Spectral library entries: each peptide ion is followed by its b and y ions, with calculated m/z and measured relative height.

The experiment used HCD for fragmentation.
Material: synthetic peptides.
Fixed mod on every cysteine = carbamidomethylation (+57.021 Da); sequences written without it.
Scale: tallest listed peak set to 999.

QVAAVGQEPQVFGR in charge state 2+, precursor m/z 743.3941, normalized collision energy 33
175.119  45 = y(1)
228.134  192 = b(2)
232.140  74 = y(2)
299.171  181 = b(3)
370.208  154 = b(4)
379.209  112 = y(3)
469.277  24 = b(5)
478.277  38 = y(4)
526.298  6 = b(6)
606.336  12 = y(5)
654.357  8 = b(7)
703.389  483 = y(6)
783.400  6 = b(8)
832.431  139 = y(7)
880.452  5 = b(9)
960.490  131 = y(8)
1017.511  999 = y(9)
1116.580  360 = y(10)
1187.617  269 = y(11)
1258.654  515 = y(12)
1357.722  14 = y(13)

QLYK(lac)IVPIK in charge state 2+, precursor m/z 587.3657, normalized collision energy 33
147.113  341 = y(1)
242.150  113 = b(2)
260.197  111 = y(2)
357.250  999 = y(3)
385.263  34 = y(6)²⁺
405.213  156 = b(3)
456.318  271 = y(4)
466.794  61 = y(7)²⁺
569.402  228 = y(5)
605.329  21 = b(4)
718.413  20 = b(5)
769.518  201 = y(6)
932.582  303 = y(7)
1045.666  24 = y(8)

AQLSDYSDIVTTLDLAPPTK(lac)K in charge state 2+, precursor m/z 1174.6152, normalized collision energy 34
147.113  54 = y(1)
200.103  215 = b(2)
313.187  70 = b(3)
347.229  55 = y(2)
400.219  17 = b(4)
448.277  22 = y(3)
515.246  25 = b(5)
545.329  97 = y(4)
642.382  999 = y(5)
678.309  19 = b(6)
713.419  88 = y(6)
765.341  6 = b(7)
826.503  23 = y(7)
880.368  27 = b(8)
941.530  31 = y(8)
993.452  31 = b(9)
1054.614  19 = y(9)
1092.521  10 = b(10)
1155.662  23 = y(10)
1256.710  59 = y(11)
1355.778  29 = y(12)
1468.862  8 = y(13)

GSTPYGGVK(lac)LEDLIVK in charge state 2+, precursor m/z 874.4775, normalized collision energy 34
147.113  399 = y(1)
246.181  351 = y(2)
359.265  145 = y(3)
472.349  233 = y(4)
587.376  179 = y(5)
716.419  199 = y(6)
751.927  415 = y(13)²⁺
829.503  339 = y(7)
1029.619  551 = y(8)
1128.688  156 = y(9)
1185.709  344 = y(10)
1242.730  999 = y(11)
1405.794  279 = y(12)
1502.846  174 = y(13)

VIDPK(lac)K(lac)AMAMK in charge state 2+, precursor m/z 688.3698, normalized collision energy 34
147.113  481 = y(1)
213.160  498 = b(2)
278.153  122 = y(2)
328.187  185 = b(3)
349.190  182 = y(3)
480.231  119 = y(4)
524.780  999 = y(8)²⁺
551.268  286 = y(5)
582.294  209 = y(9)²⁺
751.384  396 = y(6)
951.500  159 = y(7)
1048.553  808 = y(8)
1163.580  475 = y(9)

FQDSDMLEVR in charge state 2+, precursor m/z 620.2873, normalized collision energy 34
175.119  231 = y(1)
274.187  229 = y(2)
276.134  162 = b(2)
391.161  46 = b(3)
403.230  101 = y(3)
516.314  117 = y(4)
647.354  263 = y(5)
762.381  123 = y(6)
849.413  328 = y(7)
964.440  999 = y(8)
1092.499  51 = y(9)

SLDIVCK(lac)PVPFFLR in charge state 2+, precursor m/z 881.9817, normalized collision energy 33
175.119  141 = y(1)
201.123  276 = b(2)
288.203  31 = y(2)
316.150  597 = b(3)
429.234  152 = b(4)
435.271  30 = y(3)
444.728  11 = b(7)²⁺
528.303  39 = b(5)
538.319  10 = y(8)²⁺
582.340  16 = y(4)
679.393  308 = y(5)
778.461  23 = y(6)
875.514  999 = y(7)
1075.630  234 = y(8)